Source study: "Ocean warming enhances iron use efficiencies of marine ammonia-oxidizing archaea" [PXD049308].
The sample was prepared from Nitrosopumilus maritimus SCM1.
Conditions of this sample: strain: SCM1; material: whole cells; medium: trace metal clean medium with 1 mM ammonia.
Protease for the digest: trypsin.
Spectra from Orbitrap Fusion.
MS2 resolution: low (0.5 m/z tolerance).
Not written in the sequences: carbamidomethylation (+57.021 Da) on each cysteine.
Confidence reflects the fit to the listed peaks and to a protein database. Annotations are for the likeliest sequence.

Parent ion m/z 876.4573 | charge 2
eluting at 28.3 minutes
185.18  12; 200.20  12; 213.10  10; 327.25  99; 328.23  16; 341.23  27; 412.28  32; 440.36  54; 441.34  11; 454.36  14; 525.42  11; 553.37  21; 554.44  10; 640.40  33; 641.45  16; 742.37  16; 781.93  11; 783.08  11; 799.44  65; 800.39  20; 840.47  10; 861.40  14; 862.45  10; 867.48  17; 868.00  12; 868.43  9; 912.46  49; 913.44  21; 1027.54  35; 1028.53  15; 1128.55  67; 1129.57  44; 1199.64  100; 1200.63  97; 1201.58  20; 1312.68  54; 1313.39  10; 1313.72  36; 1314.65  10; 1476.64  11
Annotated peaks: 742.37 = y(8), 799.44 = y(9) +G, 912.46 = y(10) +L, 1027.54 = y(11) +D, 1128.55 = y(12) +T, 1199.64 = y(13) +A, 1312.68 = y(14) +L, 213.10 = b(2) +IV, 327.25 = b(3) +N, 440.36 = b(4) +L, 553.37 = b(5) +L, 840.47 = b(8) +ATD, 185.18 = a(2), 525.42 = a(5), 867.48 = p-H2O^2, 441.34 = b(4) iso1, 800.39 = y(9) iso1, 913.44 = y(10) iso1, 1028.53 = y(11) iso1, 1129.57 = y(12) iso1
Suggested sequence: IVNLLATDLGGSGGGHDR
ID confidence: 0.99
Molecular formula: C73H122N24O26
Calculated mass: 1750.8962 Da
Matched intensity: 64%
Bond coverage: 9 of 17
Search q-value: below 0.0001
Protein match: Phosphoesterase DHHA1 (Nmar_1098, A9A4L6)
Location: 340-357
Protein's organism: Nitrosopumilus maritimus
Precursor neutral mass: 1750.900 Da